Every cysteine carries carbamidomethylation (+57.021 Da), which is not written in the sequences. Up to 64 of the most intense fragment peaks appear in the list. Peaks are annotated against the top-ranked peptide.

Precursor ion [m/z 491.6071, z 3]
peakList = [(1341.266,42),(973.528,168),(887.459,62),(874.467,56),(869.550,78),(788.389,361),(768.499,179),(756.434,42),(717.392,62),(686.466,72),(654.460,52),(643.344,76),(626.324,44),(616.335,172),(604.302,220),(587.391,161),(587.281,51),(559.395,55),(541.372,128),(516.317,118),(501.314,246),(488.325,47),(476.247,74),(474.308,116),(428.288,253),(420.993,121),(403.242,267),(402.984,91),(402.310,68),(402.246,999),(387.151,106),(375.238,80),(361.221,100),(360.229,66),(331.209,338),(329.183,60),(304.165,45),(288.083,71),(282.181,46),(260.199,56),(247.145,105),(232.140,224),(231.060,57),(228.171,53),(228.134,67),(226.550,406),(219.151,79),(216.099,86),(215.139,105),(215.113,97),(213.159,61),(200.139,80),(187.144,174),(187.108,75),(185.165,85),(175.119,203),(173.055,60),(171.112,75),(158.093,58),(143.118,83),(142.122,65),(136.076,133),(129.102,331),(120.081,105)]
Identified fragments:
ion	m/z
y1-NH3	158.093
y1	175.119
b2	200.139
y3	361.221
y4	476.247
y5-NH3	587.281
y5	604.302
b6-NH3	626.324
b6	643.344
y6	717.392
b7	756.434
Proposed peptide: AKDITNLLQDVSR - 0.90
Formula: C62H109N19O22
Theoretical neutral mass: 1471.7995 Da
Explained intensity: 12%
Bond coverage: 7 of 12
Source protein: ENTH domain-containing protein (FOMPIDRAFT_1130602, S8F3H8)
Precursor neutral mass: 1471.799 Da
Residues whose order the peaks leave open: A1-K2, D3-N6, V11-S12
Likely co-fragmented peptide: VKFVIVGDDVAVGR (3+, m/z 491.95): b2 228.171, y2 232.140, y3 331.209, b3 375.238, y4 402.246, b4 474.308, y5 501.314, b5 587.391, b6 686.466, y8 788.389, y9 887.459

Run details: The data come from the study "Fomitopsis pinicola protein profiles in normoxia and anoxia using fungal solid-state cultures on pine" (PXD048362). Taxonomy: Fomitopsis pinicola. Proteolytic enzyme: trypsin. MS instrument: Orbitrap Exploris 480.